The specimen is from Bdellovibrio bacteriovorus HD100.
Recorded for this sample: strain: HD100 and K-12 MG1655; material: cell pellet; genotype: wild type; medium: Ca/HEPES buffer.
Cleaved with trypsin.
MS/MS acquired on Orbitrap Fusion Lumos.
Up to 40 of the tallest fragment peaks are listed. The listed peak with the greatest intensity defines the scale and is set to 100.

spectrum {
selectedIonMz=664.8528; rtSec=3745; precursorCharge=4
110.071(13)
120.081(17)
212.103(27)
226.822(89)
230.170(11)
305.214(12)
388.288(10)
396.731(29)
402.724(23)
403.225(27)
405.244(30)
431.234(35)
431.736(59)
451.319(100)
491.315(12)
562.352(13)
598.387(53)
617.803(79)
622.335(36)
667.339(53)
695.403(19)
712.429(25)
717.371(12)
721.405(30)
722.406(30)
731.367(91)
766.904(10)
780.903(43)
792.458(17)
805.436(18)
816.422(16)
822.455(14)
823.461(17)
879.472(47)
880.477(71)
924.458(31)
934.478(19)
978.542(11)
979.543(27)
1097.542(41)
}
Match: [+304.2071]-SVAGADEYHVQVATDPNFK[+304.2071] 0.99
Modifications: a TMTpro tag on the N-terminus and a TMTpro tag on K19
Calculated mass: 2655.3790 Da
Bond coverage: 14 of 18
Protein: Fibronectin type-III domain-containing protein (Bd3610, Q6MHD9)
Ion assignments: 110.07 is H immonium; 120.08 is F immonium; 212.10 is internal PN; 305.21 is intact tag; 396.73 is y4-NH3 2+; 405.24 is y4 2+; 451.32 is y1; 491.32 is b2; 562.35 is b3; 598.39 is y2; 617.80 is b9 2+; 667.34 is b10 2+; 695.40 is y3-NH3; 712.43 is y3; 731.37 is b11 2+; 780.90 is b12 2+; 792.46 is y4-NH3; 805.44 is b6; 816.42 is b13 2+; 924.46 is b15 2+; 934.48 is b7; 1097.54 is b8